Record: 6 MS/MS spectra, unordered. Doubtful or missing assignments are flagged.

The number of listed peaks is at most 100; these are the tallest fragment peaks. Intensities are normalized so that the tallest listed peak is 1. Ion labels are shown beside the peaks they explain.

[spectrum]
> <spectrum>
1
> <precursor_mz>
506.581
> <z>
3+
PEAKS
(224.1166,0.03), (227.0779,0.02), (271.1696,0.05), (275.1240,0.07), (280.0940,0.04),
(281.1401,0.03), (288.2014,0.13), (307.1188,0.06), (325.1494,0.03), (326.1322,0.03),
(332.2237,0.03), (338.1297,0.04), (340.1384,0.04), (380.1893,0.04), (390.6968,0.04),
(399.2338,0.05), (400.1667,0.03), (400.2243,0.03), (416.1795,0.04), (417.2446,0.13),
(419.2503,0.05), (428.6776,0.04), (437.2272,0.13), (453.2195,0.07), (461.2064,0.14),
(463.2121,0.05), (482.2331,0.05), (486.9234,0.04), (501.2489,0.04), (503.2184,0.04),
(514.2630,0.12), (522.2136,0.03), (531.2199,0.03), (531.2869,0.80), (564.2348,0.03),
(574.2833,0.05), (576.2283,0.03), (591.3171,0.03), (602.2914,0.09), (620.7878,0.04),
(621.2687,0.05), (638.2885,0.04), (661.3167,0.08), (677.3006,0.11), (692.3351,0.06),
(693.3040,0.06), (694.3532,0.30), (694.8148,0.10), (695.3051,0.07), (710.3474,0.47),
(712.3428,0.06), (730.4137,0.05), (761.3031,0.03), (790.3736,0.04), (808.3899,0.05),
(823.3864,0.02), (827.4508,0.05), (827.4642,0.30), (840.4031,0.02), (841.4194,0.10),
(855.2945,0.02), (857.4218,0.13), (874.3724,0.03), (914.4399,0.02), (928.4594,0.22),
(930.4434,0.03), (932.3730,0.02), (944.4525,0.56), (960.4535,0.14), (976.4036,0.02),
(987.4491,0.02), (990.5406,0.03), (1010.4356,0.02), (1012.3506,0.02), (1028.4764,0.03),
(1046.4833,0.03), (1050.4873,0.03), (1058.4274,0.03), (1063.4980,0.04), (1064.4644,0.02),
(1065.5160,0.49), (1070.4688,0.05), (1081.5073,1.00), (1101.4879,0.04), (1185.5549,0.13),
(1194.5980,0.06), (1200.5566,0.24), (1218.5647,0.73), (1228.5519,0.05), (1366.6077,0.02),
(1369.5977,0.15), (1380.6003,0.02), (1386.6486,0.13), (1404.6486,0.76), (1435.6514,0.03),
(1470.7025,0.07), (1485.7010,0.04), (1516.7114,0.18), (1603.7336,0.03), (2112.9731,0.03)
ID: unassigned
Precursor neutral mass: 1516.721 Da

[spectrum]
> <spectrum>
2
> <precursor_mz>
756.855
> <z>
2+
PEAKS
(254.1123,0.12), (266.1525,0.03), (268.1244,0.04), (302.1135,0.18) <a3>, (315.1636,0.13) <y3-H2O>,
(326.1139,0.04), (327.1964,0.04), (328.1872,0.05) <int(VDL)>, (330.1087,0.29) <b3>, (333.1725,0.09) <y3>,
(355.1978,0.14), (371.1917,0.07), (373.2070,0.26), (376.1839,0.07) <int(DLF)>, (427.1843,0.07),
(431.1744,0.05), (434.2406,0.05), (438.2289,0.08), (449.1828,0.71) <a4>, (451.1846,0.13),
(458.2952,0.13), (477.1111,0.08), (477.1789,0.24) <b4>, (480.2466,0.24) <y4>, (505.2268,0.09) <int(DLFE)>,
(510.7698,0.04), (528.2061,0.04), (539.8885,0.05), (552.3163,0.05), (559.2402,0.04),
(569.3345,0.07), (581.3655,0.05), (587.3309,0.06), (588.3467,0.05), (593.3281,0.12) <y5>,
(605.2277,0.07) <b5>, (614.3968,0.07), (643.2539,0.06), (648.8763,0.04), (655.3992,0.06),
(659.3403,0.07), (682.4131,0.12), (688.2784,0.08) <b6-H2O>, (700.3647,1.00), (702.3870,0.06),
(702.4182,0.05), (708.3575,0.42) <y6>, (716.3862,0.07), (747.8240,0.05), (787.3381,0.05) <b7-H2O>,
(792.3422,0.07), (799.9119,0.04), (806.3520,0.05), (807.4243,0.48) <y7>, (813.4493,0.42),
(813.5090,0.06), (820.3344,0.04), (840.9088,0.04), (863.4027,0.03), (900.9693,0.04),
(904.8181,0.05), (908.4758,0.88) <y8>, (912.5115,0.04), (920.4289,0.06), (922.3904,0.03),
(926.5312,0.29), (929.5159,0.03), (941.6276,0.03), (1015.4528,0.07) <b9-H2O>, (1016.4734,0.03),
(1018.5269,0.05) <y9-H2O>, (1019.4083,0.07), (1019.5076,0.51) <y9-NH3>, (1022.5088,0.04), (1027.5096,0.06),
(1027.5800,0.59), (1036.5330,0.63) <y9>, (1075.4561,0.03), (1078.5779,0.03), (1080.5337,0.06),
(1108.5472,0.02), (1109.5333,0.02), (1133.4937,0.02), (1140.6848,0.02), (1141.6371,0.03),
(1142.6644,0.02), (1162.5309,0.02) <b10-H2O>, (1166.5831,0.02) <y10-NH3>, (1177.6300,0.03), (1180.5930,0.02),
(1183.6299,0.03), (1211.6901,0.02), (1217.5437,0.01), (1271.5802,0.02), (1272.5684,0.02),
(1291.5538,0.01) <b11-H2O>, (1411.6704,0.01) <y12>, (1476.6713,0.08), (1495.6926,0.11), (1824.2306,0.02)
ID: TD(-h2o)MFQTVDLFEGK
Posterior probability: 0.55
Close rivals: T(-h2o)DMFQTVDLFEGK [0.35]
Same sequence; the site is what is uncertain.
Precursor neutral mass: 1511.695 Da

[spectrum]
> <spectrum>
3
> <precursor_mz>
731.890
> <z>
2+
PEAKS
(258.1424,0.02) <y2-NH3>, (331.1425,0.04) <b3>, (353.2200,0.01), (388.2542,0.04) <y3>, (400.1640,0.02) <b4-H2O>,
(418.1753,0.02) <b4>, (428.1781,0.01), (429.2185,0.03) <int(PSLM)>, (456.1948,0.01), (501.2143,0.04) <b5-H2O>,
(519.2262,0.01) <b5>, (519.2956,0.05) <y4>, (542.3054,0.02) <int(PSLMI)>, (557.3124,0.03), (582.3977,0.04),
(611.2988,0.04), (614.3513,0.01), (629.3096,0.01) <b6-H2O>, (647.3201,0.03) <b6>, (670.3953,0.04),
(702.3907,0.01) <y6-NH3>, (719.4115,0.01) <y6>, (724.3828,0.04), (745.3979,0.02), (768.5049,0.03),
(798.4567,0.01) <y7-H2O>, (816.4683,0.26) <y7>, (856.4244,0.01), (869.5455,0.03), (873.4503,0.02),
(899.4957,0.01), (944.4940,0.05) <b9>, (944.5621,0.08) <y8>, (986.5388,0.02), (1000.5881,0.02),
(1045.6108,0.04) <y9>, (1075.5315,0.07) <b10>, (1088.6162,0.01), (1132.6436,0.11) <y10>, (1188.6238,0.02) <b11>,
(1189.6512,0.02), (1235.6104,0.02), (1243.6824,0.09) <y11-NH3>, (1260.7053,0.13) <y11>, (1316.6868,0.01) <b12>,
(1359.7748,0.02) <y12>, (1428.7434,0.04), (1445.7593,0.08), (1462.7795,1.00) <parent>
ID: CVQSTKPSLMIQK
Posterior probability: 0.99
Cleavages seen: 11 of 12
Precursor neutral mass: 1461.765 Da
Residues the ladder does not order: S8-L9

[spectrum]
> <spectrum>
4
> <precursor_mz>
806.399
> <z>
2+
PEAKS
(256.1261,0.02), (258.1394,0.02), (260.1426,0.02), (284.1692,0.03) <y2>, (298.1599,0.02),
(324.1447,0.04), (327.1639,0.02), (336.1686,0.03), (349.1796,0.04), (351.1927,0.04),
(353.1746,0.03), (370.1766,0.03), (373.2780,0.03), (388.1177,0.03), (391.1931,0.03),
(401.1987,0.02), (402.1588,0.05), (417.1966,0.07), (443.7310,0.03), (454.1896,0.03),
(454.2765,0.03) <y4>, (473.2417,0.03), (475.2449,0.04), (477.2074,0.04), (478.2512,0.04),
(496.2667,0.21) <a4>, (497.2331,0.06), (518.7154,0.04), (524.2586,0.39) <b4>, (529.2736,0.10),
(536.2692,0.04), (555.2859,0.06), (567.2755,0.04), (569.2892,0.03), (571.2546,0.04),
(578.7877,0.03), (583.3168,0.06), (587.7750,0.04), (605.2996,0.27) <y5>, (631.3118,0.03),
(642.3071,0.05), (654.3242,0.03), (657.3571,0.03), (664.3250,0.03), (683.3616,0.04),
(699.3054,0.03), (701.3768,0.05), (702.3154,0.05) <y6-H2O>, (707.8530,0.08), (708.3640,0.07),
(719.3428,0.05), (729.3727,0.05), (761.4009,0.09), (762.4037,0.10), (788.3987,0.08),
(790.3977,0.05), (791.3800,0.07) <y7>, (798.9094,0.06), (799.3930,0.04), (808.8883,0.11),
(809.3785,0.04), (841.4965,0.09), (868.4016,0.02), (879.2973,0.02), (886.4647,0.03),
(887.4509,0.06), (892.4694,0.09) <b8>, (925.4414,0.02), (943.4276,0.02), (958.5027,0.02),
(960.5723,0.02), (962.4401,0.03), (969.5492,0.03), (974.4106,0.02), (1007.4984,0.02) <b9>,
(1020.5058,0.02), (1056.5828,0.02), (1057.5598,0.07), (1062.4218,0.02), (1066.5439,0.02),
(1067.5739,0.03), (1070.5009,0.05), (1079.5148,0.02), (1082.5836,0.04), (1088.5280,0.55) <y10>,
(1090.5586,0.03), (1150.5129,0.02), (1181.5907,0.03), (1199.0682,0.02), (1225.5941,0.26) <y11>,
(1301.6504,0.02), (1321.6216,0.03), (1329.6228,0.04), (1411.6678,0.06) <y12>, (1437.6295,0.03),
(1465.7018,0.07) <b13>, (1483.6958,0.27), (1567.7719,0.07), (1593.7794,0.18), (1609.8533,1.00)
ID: VTWHPLSADEGLHK, carrying a sodium ion in place of a proton (+21.982 Da) at an undetermined site
Posterior probability: 0.90
Precursor neutral mass: 1610.783 Da

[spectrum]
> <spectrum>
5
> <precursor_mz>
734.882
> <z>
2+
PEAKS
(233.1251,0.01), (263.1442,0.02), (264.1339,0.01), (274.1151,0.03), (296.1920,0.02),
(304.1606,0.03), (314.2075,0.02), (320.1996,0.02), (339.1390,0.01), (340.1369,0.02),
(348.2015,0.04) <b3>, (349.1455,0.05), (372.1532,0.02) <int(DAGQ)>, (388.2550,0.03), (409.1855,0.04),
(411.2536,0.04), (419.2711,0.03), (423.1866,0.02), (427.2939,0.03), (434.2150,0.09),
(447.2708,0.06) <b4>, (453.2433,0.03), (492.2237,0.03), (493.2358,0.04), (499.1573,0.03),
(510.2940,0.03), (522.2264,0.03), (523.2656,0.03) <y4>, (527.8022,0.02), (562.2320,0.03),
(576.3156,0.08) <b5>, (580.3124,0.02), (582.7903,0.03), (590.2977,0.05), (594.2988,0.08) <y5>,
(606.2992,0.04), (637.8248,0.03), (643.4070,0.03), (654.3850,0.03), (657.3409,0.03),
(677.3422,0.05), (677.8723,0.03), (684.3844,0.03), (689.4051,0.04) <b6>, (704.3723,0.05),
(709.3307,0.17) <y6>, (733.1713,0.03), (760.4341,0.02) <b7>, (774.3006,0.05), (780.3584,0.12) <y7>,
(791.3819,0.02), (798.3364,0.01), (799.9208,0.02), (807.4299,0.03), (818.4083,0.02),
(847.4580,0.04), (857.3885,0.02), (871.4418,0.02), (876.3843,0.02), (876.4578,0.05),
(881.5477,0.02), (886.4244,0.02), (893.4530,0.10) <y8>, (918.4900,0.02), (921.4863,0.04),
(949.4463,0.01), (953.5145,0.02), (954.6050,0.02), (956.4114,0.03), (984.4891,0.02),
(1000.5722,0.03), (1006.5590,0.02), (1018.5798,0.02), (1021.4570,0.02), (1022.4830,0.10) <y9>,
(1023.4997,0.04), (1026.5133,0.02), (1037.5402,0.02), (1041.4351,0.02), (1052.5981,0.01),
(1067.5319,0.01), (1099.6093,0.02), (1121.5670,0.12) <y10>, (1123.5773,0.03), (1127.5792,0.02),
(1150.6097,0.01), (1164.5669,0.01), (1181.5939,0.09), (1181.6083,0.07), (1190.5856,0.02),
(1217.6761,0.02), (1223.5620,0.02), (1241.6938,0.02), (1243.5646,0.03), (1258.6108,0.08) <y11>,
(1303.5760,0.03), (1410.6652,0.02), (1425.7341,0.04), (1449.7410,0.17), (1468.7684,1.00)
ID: (+26)-IAHVELADAGQYR
Posterior probability: 0.75
Precursor neutral mass: 1467.749 Da

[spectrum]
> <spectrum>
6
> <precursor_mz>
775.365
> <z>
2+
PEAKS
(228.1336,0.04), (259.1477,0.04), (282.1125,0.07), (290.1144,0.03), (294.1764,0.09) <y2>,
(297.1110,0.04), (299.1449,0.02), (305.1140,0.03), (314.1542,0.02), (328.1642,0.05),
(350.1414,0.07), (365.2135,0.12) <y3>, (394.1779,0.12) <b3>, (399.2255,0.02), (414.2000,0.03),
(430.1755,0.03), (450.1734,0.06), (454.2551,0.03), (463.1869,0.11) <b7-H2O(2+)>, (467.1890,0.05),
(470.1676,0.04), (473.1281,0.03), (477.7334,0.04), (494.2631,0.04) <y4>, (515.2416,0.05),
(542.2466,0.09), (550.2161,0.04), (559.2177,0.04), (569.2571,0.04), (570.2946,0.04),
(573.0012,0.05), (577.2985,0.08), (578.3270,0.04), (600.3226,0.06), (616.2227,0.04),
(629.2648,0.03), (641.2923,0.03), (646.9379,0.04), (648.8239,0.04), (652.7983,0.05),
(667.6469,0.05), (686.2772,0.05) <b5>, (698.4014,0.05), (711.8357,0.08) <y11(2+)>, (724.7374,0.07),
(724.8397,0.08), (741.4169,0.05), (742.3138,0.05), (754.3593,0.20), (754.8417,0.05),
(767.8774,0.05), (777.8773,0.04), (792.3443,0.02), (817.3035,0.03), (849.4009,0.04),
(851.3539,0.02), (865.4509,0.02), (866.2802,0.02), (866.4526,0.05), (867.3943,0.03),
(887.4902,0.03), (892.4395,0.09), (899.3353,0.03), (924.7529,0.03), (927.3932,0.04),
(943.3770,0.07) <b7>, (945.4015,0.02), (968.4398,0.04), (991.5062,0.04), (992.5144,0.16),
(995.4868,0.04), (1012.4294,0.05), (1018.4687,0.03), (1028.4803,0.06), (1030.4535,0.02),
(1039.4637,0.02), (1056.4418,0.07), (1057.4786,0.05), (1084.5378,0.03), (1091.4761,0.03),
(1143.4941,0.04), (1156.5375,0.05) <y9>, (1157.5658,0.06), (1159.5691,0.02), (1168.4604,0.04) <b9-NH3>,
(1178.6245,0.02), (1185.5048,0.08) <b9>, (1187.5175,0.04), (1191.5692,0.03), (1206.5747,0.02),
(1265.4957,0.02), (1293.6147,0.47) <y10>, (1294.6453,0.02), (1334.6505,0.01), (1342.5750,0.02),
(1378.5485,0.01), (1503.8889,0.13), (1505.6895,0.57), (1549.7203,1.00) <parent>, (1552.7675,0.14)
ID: (+26)-TEHYEEQIEAFK
Posterior probability: 0.60
Precursor neutral mass: 1548.715 Da

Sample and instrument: The sample was taken from Homo sapiens. Digestion protease: trypsin. What were the spectra measured on? timsTOF Pro. Multiply charged fragments may be listed at their singly charged m/z, since the data were charge-deconvoluted.